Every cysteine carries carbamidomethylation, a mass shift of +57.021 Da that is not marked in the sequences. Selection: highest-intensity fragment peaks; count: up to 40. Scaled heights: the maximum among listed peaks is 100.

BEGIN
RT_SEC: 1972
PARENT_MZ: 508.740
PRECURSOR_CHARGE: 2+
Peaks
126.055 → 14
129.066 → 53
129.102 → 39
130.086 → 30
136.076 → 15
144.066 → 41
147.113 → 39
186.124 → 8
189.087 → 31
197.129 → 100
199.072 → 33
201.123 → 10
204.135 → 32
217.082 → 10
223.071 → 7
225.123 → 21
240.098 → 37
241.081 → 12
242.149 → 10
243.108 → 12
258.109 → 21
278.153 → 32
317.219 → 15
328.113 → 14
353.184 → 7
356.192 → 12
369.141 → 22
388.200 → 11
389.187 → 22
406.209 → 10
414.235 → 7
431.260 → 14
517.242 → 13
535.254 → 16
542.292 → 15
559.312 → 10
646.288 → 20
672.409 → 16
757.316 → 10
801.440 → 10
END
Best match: [-17.0265]-QIEQEQMK
Certainty: 0.99
Intensity explained: 41%; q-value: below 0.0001; Source protein: Large ribosomal subunit protein bL19 (rplS, B4EUW7); Protein positions: 7-14; Species: Proteus mirabilis
Assignments: 147.113 is y1, 278.153 is y2, 406.209 is y3, 535.254 is y4, 225.123 is b2, 129.102 is y1-H2O, 130.086 is y1-NH3, 388.200 is y3-H2O, 389.187 is y3-NH3, 517.242 is y4-H2O, 646.288 is y5-NH3, 197.129 is a2

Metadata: Species in the dataset: Candida albicans and Proteus mirabilis HI4320. The sample: strain: HI4320; medium: KBM cell culture medium; treatment: none (unconditioned medium); time: 5 h. Digested with trypsin. Acquired on Q Exactive HF.